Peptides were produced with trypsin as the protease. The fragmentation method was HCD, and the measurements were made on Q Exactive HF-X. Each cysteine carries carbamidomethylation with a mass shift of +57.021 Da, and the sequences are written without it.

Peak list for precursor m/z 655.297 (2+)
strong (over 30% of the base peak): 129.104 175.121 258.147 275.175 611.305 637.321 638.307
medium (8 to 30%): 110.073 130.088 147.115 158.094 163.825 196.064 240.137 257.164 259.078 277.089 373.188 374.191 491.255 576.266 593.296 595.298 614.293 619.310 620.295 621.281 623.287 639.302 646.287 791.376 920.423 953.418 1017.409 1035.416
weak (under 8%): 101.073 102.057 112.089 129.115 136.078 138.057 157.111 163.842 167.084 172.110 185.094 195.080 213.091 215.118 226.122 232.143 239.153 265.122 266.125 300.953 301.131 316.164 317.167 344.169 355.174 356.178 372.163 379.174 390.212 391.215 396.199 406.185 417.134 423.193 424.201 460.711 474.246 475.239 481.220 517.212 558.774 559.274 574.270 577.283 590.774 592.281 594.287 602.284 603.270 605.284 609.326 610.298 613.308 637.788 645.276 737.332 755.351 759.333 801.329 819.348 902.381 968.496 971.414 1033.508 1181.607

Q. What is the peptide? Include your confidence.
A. EM(+15.99)IEHYTDQK
Certainty: 99%

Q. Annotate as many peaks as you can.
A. 101.07: Q immonium; 102.06: a1; 110.07: H immonium; 129.10: y1-H2O; 130.09: y1-NH3; 136.08: Y immonium; 147.12: y1; 213.09: b2-CH4SO; 257.16: y2-H2O; 258.15: y2-NH3; 259.08: b2-H2O; 275.18: y2; 277.09: b2; 372.16: b3-H2O; 396.20: y6++; 460.71: y7++; 491.26: y4; 517.21: int(HYTD); 558.77: y9-CH4SO++; 559.27: y9-CH4SO++ 13C; 590.77: y9++; 592.28: b5-CH4SO; 646.29: p-H2O++; 791.38: y6; 801.33: b6-H2O; 819.35: b6; 902.38: b7-H2O; 920.42: y7; 1017.41: b8-H2O; 1033.51: y8; 1035.42: b8